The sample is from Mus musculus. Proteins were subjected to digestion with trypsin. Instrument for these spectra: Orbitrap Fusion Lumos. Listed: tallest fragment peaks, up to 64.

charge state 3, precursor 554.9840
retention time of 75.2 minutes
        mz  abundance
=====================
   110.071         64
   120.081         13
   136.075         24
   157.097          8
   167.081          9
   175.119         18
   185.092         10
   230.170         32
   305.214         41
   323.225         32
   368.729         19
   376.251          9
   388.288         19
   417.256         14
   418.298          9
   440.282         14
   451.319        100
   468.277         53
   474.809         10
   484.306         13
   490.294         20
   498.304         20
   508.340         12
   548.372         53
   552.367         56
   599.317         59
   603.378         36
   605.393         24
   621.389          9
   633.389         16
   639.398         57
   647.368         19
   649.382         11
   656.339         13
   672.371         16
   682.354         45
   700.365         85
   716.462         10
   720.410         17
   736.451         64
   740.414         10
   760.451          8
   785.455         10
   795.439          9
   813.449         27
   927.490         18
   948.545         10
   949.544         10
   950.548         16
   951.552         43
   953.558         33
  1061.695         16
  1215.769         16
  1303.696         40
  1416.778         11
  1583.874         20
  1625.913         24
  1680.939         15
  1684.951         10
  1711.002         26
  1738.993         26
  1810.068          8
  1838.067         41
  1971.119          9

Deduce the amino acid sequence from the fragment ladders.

The precursor m/z of 554.9840 at charge 3+ translates to a neutral mass of 1661.930 Da.

Here is the y series, read from the C-terminus and starting from water plus a proton (19.018):
y1 451.319: +432.301 = K(+304.21)
y2 552.367: +101.048 = T
y3 639.398: +87.031 = S
y4 736.451: +97.053 = P
Last y -> MH+ (whole peptide): 926.49 = a stretch that the mass alone does not identify

b ladder from the N-terminus, baseline proton = 1.007:
b1 468.277: +467.270 = Y with the terminal +304.21
b2 599.317: +131.040 = M
b3 700.365: +101.048 = T
b4 813.449: +113.084 = L/I
b5 927.490: +114.041 = N

The match is the peptide [+304.2071]-YMTLNPSTK[+304.2071]. Its calculated mass is 1661.931 Da. The steps do not tell L from I, so the letters chosen there are not shown by the ladders.

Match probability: 99%
Peaks accounted for: y1 (451.319) | y2 (552.367) | y3 (639.398) | y4 (736.451) | y4++ (368.729) | b1 (468.277) | b2 (599.317) | b3 (700.365) | b4 (813.449) | b5 (927.490) | y3-H2O (621.389) | b3-H2O (682.354) | b4-H2O (795.439) | a1 (440.282) | a3 (672.371) | a4 (785.455) | internal-PS-CO (157.097) | internal-PS-H2O (167.081) | internal-PS (185.092) | immonium Y (136.075) | intact tag (305.214)